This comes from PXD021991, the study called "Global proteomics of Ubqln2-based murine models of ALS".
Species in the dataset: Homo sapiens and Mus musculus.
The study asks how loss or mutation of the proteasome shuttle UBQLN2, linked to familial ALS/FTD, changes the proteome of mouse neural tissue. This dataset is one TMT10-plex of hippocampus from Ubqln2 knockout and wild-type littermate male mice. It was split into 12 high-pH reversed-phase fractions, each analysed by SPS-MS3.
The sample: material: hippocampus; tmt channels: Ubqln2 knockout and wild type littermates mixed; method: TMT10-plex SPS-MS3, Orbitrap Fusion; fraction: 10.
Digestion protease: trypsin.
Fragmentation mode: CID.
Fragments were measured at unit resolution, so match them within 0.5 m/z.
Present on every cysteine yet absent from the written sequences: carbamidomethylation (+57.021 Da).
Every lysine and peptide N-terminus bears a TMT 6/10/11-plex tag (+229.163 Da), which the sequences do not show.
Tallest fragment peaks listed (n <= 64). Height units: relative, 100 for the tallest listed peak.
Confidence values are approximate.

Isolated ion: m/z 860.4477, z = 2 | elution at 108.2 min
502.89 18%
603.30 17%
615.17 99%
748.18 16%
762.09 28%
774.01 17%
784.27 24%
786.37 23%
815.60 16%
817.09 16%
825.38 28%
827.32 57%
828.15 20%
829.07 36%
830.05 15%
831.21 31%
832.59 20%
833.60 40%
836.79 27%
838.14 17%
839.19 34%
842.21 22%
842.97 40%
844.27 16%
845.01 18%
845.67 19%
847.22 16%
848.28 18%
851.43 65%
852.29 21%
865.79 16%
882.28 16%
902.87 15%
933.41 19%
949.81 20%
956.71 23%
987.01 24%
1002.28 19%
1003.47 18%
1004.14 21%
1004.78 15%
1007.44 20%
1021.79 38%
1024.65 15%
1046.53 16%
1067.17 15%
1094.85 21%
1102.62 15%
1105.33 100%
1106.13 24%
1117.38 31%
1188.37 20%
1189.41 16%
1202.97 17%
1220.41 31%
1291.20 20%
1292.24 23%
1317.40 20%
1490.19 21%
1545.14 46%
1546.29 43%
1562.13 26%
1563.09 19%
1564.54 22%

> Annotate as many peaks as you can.
844.27 = y7, 1105.33 = y9 +FN, 1220.41 = y10 +D, 615.17 = b4, 762.09 = b5 +F, 1117.38 = b8 +NQL, 1188.37 = b9 +A, 1317.40 = b10 +E, 848.28 = a6, 851.43 = parent-H2O^2, 1106.13 = y9 M+1, 1189.41 = b9 M+1

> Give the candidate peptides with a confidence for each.
AQADFNQLAELDR
Estimated confidence: 99%